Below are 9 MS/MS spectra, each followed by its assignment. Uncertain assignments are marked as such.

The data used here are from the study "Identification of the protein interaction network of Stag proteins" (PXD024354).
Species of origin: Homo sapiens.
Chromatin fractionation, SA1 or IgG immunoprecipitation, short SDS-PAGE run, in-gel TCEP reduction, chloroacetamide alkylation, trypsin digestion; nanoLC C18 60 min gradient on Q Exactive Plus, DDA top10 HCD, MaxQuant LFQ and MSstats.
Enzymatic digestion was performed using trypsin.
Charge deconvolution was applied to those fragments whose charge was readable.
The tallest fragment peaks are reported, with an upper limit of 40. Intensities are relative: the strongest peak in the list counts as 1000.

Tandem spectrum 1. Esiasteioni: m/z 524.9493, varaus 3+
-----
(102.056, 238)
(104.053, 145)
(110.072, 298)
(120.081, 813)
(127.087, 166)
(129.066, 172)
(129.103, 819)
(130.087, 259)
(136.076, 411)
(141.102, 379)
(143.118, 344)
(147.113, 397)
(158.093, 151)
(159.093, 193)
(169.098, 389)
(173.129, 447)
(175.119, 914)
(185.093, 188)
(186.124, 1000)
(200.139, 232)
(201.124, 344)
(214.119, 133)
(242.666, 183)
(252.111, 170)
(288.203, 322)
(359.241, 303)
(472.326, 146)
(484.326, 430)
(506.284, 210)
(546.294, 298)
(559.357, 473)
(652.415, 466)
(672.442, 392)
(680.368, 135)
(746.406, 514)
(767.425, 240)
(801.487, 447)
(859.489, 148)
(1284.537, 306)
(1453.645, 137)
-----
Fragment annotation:
- 175.119: y1
- 288.203: y2
- 359.241: y3
- 472.326: y4
- 559.357: y5
- 672.442: y6
- 801.487: y7
- 680.368: y12++
- 214.119: b2
- 158.093: y1-NH3
- 186.124: a2
- 102.056: E immonium
Suggested sequence: NVDSNNKELSIAIR
Estimated confidence: almost certain, 99%
Monoisotopic mass: 1571.8267 Da | Cleavages seen: 8 of 13 | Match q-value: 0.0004 | Neutral mass: 1571.826 Da | Order taken from the database: N1-V2, D3-K7

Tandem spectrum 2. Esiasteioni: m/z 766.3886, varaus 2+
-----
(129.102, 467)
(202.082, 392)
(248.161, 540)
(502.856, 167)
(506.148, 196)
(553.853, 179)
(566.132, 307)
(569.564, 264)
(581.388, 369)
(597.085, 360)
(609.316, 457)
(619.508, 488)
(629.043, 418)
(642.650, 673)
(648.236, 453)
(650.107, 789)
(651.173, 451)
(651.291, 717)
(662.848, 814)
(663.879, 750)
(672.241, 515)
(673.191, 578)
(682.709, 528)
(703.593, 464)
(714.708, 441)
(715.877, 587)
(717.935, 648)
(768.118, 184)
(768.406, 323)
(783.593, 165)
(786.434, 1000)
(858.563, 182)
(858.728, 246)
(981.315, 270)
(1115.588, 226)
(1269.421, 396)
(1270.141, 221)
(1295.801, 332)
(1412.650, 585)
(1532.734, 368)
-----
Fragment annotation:
- 248.161: y2
- 786.434: y8
- 1115.588: y12
- 202.082: b2
- 129.102: y1-H2O
Suggested sequence: NSSQSGGKPGSSPITK
Estimated confidence: highly likely, 90%
Monoisotopic mass: 1530.7638 Da | Cleavages seen: 4 of 15 | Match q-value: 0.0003 | Neutral mass: 1530.763 Da | Order taken from the database: N1-S2, S3-Q4, S5-K8, P9-I14, T15-K16

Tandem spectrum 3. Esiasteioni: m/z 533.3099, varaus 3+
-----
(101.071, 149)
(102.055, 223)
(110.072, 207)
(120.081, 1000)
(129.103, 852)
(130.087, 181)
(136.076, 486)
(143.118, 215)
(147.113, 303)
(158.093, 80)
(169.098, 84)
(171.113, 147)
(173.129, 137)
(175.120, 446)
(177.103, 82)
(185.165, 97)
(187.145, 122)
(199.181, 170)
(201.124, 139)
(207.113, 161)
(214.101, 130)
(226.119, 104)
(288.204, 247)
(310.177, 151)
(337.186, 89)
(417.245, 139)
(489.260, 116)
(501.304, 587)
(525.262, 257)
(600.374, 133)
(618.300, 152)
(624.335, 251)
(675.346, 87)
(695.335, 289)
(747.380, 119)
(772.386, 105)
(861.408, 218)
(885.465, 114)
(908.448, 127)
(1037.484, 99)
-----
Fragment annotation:
- 147.113: y1
- 501.304: y5
- 600.374: y6
- 772.386: b7
- 885.465: b8
- 129.103: y1-H2O
- 130.087: y1-NH3
- 101.071: Q immonium
Suggested sequence: TQKLDADLLVPASVK
Estimated confidence: highly likely, 90%
Monoisotopic mass: 1596.9087 Da | Cleavages seen: 5 of 14 | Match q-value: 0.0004 | Neutral mass: 1596.908 Da | Order taken from the database: T1-D7, P11-V14

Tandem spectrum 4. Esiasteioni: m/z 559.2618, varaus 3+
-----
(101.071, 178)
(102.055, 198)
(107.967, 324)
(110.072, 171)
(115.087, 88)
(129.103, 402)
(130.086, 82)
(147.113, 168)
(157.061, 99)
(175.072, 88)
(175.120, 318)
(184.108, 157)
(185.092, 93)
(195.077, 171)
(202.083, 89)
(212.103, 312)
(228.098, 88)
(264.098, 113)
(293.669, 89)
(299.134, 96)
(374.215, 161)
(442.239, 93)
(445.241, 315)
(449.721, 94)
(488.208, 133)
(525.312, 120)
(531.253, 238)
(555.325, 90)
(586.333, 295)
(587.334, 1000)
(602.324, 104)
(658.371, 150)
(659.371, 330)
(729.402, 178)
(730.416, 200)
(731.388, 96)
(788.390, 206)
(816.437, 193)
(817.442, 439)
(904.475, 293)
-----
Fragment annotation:
- 147.113: y1
- 445.241: y4
- 442.239: b5
- 555.325: b6
- 129.103: y1-H2O
- 130.086: y1-NH3
- 184.108: b4-H2O++
- 102.055: E immonium
Suggested sequence: KAANGLEADNSC[Carbamidomethyl]PNSK
Estimated confidence: highly likely, 90%
Monoisotopic mass: 1674.7631 Da | Cleavages seen: 4 of 15 | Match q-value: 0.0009 | Neutral mass: 1674.764 Da | Order taken from the database: K1-G5, E7-C12, P13-S15

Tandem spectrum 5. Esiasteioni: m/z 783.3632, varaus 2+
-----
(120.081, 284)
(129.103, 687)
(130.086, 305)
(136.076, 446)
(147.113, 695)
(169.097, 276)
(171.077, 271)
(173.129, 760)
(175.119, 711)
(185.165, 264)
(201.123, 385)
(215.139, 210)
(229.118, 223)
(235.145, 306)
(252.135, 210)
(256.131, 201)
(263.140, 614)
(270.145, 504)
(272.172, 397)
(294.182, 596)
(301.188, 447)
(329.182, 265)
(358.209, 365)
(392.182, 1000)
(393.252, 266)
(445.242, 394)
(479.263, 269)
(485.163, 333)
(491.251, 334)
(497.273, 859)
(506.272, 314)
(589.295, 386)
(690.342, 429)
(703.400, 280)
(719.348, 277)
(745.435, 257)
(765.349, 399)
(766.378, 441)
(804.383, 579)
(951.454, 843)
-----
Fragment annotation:
- 147.113: y1
- 301.188: y3
- 358.209: y4
- 445.242: y5
- 589.295: y7
- 690.342: y8
- 804.383: y9
- 951.454: y10
- 129.103: y1-H2O
- 130.086: y1-NH3
- 485.163: b5-NH3
- 120.081: F immonium
Suggested sequence: ADSNNLFNTGSSGPGK
Estimated confidence: almost certain, 99%
Monoisotopic mass: 1564.7118 Da | Cleavages seen: 8 of 15 | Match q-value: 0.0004 | Neutral mass: 1564.712 Da | Order taken from the database: A1-L6, G10-S11, P14-G15

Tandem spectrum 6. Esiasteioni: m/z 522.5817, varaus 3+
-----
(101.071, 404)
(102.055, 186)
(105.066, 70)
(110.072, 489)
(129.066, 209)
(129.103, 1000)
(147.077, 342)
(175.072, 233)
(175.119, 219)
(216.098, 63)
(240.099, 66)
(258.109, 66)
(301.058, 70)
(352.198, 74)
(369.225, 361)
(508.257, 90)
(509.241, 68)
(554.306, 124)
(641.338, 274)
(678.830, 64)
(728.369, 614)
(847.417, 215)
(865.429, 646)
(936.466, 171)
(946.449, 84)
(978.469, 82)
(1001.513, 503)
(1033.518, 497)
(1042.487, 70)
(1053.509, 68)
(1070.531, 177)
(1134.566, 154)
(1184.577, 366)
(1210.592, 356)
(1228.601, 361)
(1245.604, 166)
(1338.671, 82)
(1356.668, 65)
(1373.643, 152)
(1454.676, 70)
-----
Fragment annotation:
- 175.119: y1
- 369.225: y3
- 554.306: y5
- 641.338: y6
- 728.369: y7
- 865.429: y8
- 936.466: y9
- 1033.518: y10
- 1134.566: y11
- 175.072: b2
- 352.198: y3-NH3
- 847.417: y8-H2O
- 508.257: y10-H2O++
- 1245.604: y12-H2O
- 147.077: a2
- 216.098: int. SQ
- 240.099: int. QE-H2O
- 258.109: int. QE
- 101.071: Q immonium
- 102.055: E immonium
- 110.072: H immonium
Suggested sequence: SSQETPAHSSGQPPR
Estimated confidence: almost certain, 99%
Monoisotopic mass: 1564.7230 Da | Cleavages seen: 10 of 14 | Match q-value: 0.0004 | Neutral mass: 1564.723 Da | Order taken from the database: Q3-E4, G11-Q12

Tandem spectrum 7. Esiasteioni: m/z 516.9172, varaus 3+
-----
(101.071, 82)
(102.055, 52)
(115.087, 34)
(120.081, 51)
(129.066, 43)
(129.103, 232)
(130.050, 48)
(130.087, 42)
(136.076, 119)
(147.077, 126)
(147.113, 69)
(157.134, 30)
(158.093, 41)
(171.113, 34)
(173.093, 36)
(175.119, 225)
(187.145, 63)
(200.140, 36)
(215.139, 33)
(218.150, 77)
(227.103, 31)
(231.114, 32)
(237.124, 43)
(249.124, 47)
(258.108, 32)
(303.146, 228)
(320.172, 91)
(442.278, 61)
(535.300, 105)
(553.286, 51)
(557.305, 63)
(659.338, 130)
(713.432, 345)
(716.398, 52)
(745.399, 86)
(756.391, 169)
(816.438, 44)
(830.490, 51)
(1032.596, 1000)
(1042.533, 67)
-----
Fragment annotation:
- 175.119: y1
- 442.278: y4
- 557.305: y5
- 816.438: y7
- 1042.533: y9
- 158.093: y1-NH3
- 147.077: a2
- 102.055: E immonium
Suggested sequence: SSSASSPEMKDGLPR
Estimated confidence: highly likely, 90%
Monoisotopic mass: 1547.7250 Da | Cleavages seen: 5 of 14 | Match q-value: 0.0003 | Neutral mass: 1547.730 Da | Order taken from the database: S1-S6, P7-E8, M9-K10, G12-P14

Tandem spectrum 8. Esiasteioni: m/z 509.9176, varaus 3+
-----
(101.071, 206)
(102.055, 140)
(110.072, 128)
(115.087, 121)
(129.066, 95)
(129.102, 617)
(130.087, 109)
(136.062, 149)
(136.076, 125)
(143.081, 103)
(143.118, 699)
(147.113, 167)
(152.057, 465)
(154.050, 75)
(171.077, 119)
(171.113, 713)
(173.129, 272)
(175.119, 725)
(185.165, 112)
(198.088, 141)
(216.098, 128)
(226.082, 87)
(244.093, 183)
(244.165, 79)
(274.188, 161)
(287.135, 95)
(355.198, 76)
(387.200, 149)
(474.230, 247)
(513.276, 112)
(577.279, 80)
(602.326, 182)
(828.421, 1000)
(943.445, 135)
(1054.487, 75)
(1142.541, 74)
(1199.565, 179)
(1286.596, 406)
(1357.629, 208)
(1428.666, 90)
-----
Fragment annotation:
- 175.119: y1
- 387.200: y3
- 474.230: y4
- 602.326: y5
- 828.421: y7
- 943.445: y8
- 1142.541: y10
- 1199.565: y11
- 1286.596: y12
- 1357.629: y13
- 1428.666: y14
- 171.113: b2
- 1054.487: y9-NH3
- 143.118: a2
- 115.087: int. AA-CO
- 129.066: int. GA
- 143.081: int. AA
- 198.088: int. ASG-H2O
- 216.098: int. ASG
- 244.093: int. QD
- 287.135: int. AASG
- 355.198: int. PEK
- 101.071: Q immonium
- 102.055: E immonium
Suggested sequence: VAASGAQDPEKSPDR
Estimated confidence: almost certain, 99%
Monoisotopic mass: 1526.7325 Da | Cleavages seen: 11 of 14 | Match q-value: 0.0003 | Neutral mass: 1526.731 Da | Order taken from the database: A6-Q7, P9-E10, P13-D14

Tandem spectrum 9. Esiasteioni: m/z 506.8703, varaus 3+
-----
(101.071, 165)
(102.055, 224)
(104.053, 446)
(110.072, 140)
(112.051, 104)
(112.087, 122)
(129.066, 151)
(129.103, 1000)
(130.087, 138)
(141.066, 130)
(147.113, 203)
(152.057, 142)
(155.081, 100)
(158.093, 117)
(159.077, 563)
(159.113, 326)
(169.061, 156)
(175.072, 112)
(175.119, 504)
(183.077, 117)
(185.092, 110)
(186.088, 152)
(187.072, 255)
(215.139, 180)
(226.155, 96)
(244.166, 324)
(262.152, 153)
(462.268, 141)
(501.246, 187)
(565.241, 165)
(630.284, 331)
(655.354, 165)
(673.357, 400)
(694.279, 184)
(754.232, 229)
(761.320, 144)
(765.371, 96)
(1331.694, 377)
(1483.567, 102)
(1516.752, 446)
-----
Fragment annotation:
- 147.113: y1
- 765.371: y8
- 694.279: y14++
- 754.232: b7
- 129.103: y1-H2O
- 130.087: y1-NH3
- 101.071: Q immonium
- 104.053: M immonium
Suggested sequence: MGC[Carbamidomethyl]C[Carbamidomethyl]SSASSAAQSSK
Estimated confidence: about even, 60%
Neutral mass: 1517.589 Da